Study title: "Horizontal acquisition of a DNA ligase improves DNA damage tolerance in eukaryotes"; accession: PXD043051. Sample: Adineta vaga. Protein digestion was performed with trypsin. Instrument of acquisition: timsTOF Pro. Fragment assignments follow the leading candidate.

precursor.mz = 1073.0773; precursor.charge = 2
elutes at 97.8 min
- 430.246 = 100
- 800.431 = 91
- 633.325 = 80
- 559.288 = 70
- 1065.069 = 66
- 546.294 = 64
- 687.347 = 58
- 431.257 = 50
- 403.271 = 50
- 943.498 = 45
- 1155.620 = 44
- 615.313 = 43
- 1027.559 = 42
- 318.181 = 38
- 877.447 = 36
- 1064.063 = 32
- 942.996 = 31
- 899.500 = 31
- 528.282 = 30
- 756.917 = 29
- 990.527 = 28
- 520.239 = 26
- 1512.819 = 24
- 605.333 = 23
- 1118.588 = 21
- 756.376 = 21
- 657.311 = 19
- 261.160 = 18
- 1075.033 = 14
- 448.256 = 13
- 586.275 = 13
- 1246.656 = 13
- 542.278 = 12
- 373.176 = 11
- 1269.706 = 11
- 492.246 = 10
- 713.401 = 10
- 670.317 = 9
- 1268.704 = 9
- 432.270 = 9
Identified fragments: 430.246 is y(3) | 559.288 is y(4) | 687.347 is y(5) | 800.431 is y(6) | 899.500 is y(7) | 1027.559 is y(8) | 1155.620 is y(9) | 1268.704 is y(10) | 1512.819 is y(12) | 756.917 is y(12)++ | 942.996 is y(16)++ | 261.160 is b(2) | 318.181 is b(3) | 546.294 is b(5) | 633.325 is b(6) | 877.447 is b(8) | 990.527 is b(9) | 1118.588 is b(10) | 1246.656 is b(11) | 670.317 is y(5)-NH3 | 528.282 is b(5)-H2O | 615.313 is b(6)-H2O | 605.333 is a(6) | 1064.063 is precursor-H2O++ | 713.401 is int. PFLQQV | 943.498 is y(16)++ isotope | 1269.706 is y(10) isotope
Top hit: FLGLDSPFLQQVLQEPWK
Estimated confidence: high, 99%
Modified residues: none
Chemical formula: C103H153N23O27
Theoretical neutral mass: 2144.1306 Da
Cleavages seen: 12 of 17
Neutral mass: 2144.140 Da
Residues whose order the peaks leave open: F1-L2, L4-D5, P7-F8, P16-K18